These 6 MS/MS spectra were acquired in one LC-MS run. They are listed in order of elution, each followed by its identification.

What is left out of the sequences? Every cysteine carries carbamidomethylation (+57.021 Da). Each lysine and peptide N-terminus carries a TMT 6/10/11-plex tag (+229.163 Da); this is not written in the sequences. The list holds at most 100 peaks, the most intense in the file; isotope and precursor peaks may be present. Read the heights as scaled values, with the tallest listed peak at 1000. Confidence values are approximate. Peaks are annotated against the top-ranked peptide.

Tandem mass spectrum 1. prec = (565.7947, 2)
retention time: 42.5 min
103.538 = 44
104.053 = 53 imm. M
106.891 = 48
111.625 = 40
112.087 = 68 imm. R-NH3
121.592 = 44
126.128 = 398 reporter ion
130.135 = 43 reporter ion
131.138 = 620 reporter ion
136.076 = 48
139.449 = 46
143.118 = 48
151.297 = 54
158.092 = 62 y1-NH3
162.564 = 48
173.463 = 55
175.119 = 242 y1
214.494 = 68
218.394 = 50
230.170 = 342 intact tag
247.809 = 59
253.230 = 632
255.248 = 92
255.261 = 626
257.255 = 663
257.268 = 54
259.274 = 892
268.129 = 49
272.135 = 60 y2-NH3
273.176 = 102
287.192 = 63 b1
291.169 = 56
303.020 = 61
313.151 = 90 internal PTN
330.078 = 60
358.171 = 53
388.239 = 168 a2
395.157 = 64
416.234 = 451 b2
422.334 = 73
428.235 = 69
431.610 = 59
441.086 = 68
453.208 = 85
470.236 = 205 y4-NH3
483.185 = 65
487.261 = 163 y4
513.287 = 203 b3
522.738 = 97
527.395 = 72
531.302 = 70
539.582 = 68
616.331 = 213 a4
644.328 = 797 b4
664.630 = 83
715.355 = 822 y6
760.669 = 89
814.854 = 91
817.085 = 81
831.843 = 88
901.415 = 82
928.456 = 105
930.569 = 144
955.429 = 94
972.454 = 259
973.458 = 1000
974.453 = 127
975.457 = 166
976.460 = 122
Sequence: GEPMPTNR (confidence 90%)

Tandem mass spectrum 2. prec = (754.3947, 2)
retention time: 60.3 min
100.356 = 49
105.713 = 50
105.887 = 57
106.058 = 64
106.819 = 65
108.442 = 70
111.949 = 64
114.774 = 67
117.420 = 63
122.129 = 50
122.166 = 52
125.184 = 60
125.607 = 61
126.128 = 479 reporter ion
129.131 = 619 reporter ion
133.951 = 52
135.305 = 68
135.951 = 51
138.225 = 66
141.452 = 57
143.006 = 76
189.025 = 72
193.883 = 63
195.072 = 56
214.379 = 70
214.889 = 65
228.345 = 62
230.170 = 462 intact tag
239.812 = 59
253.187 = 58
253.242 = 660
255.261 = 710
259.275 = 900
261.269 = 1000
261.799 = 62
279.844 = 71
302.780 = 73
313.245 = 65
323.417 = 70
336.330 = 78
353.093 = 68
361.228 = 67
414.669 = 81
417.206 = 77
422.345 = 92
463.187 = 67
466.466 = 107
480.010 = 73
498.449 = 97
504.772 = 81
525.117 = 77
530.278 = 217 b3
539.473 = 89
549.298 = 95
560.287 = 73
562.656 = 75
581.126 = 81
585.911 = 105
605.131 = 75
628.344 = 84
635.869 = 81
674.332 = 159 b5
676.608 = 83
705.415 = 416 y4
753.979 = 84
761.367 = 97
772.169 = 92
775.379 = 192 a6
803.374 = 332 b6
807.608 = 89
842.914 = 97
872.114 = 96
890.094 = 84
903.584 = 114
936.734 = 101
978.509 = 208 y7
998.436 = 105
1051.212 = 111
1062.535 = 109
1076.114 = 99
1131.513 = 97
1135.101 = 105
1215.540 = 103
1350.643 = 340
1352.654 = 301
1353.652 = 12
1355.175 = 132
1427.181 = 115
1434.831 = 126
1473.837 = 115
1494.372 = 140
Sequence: NADGSEPMKT (confidence 90%)

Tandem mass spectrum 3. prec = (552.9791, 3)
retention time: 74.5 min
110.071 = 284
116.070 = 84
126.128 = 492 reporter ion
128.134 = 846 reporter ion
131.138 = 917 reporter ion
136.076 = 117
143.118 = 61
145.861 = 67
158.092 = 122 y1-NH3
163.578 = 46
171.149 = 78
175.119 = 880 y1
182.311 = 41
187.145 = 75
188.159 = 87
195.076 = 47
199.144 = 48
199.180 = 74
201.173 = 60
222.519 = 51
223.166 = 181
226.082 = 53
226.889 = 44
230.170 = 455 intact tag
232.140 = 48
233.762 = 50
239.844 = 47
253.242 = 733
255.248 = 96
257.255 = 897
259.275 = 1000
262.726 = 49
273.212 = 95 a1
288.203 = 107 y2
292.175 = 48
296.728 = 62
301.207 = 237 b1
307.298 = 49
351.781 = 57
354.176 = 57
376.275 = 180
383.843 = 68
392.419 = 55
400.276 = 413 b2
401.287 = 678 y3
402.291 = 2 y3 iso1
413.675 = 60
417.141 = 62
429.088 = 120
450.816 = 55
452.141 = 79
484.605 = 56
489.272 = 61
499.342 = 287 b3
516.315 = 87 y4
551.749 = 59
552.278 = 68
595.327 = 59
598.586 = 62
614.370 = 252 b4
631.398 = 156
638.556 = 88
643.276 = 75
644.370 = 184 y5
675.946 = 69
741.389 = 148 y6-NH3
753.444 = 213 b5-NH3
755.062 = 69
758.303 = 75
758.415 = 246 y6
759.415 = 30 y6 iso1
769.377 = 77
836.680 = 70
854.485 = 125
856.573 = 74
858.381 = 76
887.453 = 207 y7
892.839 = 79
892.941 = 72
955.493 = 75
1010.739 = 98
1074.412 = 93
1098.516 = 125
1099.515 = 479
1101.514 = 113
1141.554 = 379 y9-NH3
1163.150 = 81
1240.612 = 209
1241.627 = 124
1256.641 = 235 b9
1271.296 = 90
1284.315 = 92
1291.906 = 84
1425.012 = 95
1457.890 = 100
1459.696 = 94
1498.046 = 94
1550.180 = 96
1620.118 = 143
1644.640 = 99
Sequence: AVVDRENQDLIR (confidence 99%)

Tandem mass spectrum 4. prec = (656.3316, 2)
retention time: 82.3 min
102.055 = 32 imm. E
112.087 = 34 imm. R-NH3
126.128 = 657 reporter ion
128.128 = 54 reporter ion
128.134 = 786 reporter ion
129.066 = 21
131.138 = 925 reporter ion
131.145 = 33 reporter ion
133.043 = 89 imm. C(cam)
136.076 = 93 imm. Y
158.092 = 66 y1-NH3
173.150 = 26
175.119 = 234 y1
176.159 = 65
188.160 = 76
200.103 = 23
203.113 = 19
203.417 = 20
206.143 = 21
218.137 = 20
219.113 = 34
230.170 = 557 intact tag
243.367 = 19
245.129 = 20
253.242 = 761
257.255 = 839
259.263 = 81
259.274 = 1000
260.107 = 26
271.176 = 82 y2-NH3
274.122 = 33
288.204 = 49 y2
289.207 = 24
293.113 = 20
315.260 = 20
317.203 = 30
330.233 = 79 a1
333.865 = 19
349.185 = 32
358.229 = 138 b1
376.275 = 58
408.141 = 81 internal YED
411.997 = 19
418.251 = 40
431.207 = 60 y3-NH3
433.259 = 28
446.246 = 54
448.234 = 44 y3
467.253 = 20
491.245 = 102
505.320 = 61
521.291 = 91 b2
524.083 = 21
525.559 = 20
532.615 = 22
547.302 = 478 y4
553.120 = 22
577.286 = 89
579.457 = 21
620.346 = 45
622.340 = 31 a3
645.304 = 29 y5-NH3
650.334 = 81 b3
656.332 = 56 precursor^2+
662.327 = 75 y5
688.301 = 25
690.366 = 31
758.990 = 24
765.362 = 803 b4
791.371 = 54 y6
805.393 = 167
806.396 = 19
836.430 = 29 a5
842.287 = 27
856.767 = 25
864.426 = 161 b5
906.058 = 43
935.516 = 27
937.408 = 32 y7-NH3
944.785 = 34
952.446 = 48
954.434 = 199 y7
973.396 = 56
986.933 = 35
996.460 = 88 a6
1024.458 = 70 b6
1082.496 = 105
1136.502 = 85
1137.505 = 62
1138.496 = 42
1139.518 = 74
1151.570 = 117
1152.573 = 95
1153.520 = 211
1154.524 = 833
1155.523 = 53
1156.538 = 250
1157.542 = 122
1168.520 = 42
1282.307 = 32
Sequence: QYEDVCIR (confidence 99%)

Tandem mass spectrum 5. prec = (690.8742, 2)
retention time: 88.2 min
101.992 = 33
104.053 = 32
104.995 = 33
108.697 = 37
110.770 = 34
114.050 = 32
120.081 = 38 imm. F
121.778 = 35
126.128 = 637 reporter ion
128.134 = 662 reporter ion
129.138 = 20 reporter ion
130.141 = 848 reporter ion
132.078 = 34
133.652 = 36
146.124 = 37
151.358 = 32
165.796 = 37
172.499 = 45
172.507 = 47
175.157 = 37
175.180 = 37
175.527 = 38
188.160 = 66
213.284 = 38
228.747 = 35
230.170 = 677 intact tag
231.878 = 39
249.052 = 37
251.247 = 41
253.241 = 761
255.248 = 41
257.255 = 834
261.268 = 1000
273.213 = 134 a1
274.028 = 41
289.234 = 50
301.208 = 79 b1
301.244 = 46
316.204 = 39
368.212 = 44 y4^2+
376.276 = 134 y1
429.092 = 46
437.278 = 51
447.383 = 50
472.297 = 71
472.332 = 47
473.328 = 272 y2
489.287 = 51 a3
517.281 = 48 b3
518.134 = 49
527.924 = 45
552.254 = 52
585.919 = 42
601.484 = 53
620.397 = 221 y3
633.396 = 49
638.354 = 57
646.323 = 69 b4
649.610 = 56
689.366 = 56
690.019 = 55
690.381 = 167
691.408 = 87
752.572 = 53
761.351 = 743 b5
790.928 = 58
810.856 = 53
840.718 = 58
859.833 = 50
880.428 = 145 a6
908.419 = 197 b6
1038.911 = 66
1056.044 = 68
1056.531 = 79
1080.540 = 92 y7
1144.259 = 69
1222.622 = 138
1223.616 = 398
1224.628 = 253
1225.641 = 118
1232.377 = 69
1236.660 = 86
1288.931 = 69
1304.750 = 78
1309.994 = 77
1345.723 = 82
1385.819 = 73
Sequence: ASEEDFPK (confidence 98%)

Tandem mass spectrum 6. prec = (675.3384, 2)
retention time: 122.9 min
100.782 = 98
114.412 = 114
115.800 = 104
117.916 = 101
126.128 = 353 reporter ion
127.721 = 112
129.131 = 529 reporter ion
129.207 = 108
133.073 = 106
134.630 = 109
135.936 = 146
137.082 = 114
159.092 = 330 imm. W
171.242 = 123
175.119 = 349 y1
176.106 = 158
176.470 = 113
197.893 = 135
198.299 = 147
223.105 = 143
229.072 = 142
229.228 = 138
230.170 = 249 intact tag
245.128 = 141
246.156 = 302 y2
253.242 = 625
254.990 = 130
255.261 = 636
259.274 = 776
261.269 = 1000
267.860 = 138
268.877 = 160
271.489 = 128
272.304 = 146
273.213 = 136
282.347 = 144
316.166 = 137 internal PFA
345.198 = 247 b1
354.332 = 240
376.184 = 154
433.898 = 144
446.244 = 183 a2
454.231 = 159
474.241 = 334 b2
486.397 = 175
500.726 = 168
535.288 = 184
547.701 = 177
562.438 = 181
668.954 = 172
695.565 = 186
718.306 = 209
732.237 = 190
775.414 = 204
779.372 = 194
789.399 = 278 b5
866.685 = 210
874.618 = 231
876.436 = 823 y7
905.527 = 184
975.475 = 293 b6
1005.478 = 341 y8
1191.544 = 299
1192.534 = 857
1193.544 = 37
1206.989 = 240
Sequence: DEPFAWEAR (confidence 99%)

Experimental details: Material from Mytilus galloprovincialis was analysed. Recorded for this sample: run type: fraction series; material: gills; mixed conditions: control, solvent control (acetone) and TDCPP 10 µg/L at 7 and 28 days; extract: high pH reversed-phase peptide fraction; fraction: fraction 2. Digestion: trypsin. Data acquired on LTQ Orbitrap Elite.